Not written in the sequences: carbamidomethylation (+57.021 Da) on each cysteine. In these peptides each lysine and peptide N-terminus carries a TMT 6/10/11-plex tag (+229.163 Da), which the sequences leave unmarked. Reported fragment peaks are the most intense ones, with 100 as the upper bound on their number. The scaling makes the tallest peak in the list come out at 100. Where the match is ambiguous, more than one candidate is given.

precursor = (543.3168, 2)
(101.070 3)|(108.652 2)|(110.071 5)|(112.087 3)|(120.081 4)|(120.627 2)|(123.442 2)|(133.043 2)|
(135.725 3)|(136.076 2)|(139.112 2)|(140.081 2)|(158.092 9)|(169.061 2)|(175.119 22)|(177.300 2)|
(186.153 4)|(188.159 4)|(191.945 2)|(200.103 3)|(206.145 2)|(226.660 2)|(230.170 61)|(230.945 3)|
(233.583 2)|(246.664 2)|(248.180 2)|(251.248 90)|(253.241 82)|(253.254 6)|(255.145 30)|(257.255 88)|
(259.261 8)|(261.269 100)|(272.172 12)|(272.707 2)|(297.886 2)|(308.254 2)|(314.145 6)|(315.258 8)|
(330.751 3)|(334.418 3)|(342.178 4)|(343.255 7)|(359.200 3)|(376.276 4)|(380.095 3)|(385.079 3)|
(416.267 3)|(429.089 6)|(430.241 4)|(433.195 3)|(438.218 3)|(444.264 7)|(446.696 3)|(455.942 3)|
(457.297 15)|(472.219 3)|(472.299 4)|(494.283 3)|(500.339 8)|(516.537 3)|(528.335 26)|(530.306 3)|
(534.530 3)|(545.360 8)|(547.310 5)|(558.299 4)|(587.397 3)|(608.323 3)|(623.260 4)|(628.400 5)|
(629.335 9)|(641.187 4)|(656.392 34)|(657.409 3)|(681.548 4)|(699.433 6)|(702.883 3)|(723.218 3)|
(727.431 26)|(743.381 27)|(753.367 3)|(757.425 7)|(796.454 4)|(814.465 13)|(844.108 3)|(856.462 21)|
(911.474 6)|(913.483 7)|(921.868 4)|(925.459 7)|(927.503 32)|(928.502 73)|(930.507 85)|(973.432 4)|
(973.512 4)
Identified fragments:
- 175.119: y1
- 272.172: y2
- 359.200: y3
- 430.241: y4
- 558.299: y5
- 629.335: y6
- 743.381: y7
- 343.255: b1
- 457.297: b2
- 528.335: b3
- 656.392: b4
- 727.431: b5
- 814.465: b6
- 158.092: y1-NH3
- 255.145: y2-NH3
- 342.178: y3-NH3
- 796.454: b6-H2O
- 315.258: a1
- 500.339: a3
- 628.400: a4
- 699.433: a5
- 314.145: int. NAQ
- 101.070: Imm-Q
- 112.087: Imm-R-NH3
- 230.170: whole tag
First choice: LNAQASPR (0.99)
PTMs: only the fixed ones
Elemental formula: C43[13C]4H81N14[15N]O14
Calculated mass: 1084.6192 Da
Precursor error: -0.1 ppm
Share of listed intensity explained: 30%
Bonds covered: 7 of 7
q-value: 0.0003
Source protein: DUF4590 domain-containing protein (MGAL_10B080377, A0A8B6GM98)
Protein positions: 626-633
Precursor neutral mass: 1084.619 Da

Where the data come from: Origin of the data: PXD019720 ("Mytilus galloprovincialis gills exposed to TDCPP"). Sample origin: Mytilus galloprovincialis. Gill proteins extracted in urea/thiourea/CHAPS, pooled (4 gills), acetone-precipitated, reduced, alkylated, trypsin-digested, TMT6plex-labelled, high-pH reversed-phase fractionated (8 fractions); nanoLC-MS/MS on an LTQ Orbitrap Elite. Digestion protease: trypsin. The mass spectrometer was LTQ Orbitrap Elite.